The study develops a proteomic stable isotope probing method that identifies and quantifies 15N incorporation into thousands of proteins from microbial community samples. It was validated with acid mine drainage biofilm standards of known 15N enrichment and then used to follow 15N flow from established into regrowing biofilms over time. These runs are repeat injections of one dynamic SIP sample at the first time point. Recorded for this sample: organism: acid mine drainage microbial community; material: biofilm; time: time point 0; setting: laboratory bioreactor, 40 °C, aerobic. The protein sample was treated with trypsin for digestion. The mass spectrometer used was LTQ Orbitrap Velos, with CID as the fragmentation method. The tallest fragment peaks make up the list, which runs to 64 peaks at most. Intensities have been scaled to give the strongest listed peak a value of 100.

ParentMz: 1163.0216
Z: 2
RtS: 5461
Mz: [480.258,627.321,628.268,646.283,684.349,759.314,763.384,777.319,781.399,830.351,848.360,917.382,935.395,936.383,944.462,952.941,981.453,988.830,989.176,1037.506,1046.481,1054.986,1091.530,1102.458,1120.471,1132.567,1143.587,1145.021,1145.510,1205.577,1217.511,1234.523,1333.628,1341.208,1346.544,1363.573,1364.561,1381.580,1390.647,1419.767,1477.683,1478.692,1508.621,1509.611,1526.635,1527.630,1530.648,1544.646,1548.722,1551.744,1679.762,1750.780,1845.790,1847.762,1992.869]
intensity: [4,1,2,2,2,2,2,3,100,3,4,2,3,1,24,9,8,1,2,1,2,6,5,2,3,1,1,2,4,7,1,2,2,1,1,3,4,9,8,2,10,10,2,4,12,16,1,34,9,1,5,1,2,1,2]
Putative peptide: TDFGPGAMASGQNFYPGFFGTR
Reliability: 0.99
Formula: C106H145N27O31S | Explained intensity: 92% | Cleavages seen: 16 of 21 | Observed mass: 2324.029 Da | Residues the ladder does not order: T1-D2, P5-A7, G20-R22
Ions assigned: {"y4": 480.258, "y5": 627.321, "y6": 684.349, "y7": 781.399, "y8": 944.462, "y9": 1091.530, "y10": 1205.577, "y11": 1333.628, "y12": 1390.647, "y13": 1477.683, "y14": 1548.722, "y15": 1679.762, "y18^2": 952.941, "y19^2": 981.453, "y20^2": 1054.986, "b7": 646.283, "b8": 777.319, "b9": 848.360, "b10": 935.395, "b12": 1120.471, "b13": 1234.523, "b14": 1381.580, "b15": 1544.646, "b18": 1845.790, "b19": 1992.869, "y7-18": 763.384, "y20-17^2": 1046.481, "b7-18": 628.268, "b8-18": 759.314, "b9-18": 830.351, "b10-18": 917.382, "b12-18": 1102.458, "b14-18": 1363.573, "b14-17": 1364.561, "b15-18": 1526.635, "b15-17": 1527.630, "y13+i": 1478.692}